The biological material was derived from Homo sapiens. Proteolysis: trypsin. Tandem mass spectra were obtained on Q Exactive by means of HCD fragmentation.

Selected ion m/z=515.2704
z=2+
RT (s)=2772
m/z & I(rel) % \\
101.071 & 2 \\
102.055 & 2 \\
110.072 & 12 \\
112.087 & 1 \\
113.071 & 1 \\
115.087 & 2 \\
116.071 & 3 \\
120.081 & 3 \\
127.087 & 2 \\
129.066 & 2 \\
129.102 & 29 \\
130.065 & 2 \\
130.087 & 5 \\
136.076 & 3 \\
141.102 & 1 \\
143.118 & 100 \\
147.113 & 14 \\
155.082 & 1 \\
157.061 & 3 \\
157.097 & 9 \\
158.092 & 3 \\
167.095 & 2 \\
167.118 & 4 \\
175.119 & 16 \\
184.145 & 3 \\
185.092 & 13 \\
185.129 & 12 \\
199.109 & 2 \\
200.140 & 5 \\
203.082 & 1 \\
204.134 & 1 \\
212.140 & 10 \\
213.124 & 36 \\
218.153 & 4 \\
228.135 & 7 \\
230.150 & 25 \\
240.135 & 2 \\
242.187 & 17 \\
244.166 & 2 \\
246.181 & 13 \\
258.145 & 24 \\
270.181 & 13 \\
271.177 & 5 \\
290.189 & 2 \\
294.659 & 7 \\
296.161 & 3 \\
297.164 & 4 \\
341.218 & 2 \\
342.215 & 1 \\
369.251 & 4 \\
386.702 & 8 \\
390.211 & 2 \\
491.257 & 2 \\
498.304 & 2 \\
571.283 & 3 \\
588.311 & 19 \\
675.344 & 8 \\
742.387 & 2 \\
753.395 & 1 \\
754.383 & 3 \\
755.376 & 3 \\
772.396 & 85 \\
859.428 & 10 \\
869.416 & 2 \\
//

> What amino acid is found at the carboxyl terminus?
Arginine, written R.

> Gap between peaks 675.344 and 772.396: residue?
Gap of 97.052 observed, consistent with residue mass 97.053 for proline (P).

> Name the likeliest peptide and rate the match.
[Carbamidomethyl]-LSPSPTSQR, probability 85% or none of these, probability 15%

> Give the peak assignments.
101.071 -> imm. Q | 112.087 -> imm. R-NH3 | 143.118 -> a1 | 157.097 -> internal SP-CO | 158.092 -> y1-NH3 | 175.119 -> y1 | 185.092 -> internal SP | 199.109 -> internal PT | 230.150 -> a2 | 240.135 -> b2-H2O | 258.145 -> b2 | 294.659 -> y5^2 | 386.702 -> y7^2 | 390.211 -> y3 | 491.257 -> y4 | 571.283 -> y5-NH3 | 588.311 -> y5 | 675.344 -> y6 | 754.383 -> y7-H2O | 755.376 -> y7-NH3 | 772.396 -> y7 | 859.428 -> y8

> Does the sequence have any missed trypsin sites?
None present.

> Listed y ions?
y1, y3, y4, y5, y6, y7 and y8.

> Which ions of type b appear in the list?
b2.